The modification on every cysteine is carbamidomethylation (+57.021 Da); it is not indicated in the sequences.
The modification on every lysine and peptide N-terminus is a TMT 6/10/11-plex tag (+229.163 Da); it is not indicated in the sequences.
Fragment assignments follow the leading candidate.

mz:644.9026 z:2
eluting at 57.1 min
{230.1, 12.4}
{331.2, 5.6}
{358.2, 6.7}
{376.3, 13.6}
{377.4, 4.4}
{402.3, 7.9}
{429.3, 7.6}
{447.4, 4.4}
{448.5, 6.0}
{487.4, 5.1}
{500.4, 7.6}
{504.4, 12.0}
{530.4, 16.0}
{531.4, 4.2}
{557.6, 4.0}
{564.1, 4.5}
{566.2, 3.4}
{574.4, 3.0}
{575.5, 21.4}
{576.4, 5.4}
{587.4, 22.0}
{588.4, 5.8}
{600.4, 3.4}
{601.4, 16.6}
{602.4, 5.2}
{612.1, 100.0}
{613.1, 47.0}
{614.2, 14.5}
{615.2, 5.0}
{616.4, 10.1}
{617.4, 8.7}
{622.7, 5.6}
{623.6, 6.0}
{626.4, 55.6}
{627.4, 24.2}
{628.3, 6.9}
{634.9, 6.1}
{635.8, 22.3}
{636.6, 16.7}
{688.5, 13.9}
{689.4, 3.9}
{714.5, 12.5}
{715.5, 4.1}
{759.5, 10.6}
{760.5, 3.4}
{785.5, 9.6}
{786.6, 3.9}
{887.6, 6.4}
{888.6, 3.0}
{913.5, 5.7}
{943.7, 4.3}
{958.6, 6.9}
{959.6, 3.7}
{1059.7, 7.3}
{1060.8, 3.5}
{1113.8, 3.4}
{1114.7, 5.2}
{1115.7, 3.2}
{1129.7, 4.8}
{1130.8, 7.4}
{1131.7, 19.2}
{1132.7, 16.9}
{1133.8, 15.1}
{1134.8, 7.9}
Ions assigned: 376.3 -> y1+, 504.4 -> y2+, 575.5 -> y3+, 688.5 -> y4+, 759.5 -> y5+, 887.6 -> y6+, 958.6 -> y7+, 331.2 -> b1+, 402.3 -> b2+, 530.4 -> b3+, 601.4 -> b4+, 714.5 -> b5+, 785.5 -> b6+, 913.5 -> b7+, 358.2 -> y1-H2O+, 487.4 -> y2-NH3+, 635.8 -> p-H2O++, 377.4 -> y1+ iso1, 531.4 -> b3+ iso1, 576.4 -> y3+ iso1, 602.4 -> b4+ iso1, 689.4 -> y4+ iso1, 715.5 -> b5+ iso1, 760.5 -> y5+ iso1, 786.6 -> b6+ iso1, 888.6 -> y6+ iso1, 959.6 -> y7+ iso1
Rank 1: TAQAIAQK
Reliability: very strong, 99%
Formula: C51[13C]8H103N13[15N]2O16
Share of listed intensity explained: 32%
Backbone bonds with an ion: 7 of 7
Measured neutral mass: 1287.791 Da
Stretches of unproven order: none

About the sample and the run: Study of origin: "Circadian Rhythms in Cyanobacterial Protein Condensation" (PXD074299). The material is from Synechococcus elongatus PCC 7942 = FACHB-805. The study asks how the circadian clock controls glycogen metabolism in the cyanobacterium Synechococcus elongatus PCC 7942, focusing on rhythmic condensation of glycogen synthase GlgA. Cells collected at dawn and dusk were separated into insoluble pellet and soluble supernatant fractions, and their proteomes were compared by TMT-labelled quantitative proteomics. Sample details: strain: PCC 7942; time: dusk; extract: insoluble pellet fraction. enzyme=trypsin. Fragmentation: CID; instrument: Orbitrap Fusion Lumos. Fragment masses are of low resolution, good to about 0.5 m/z.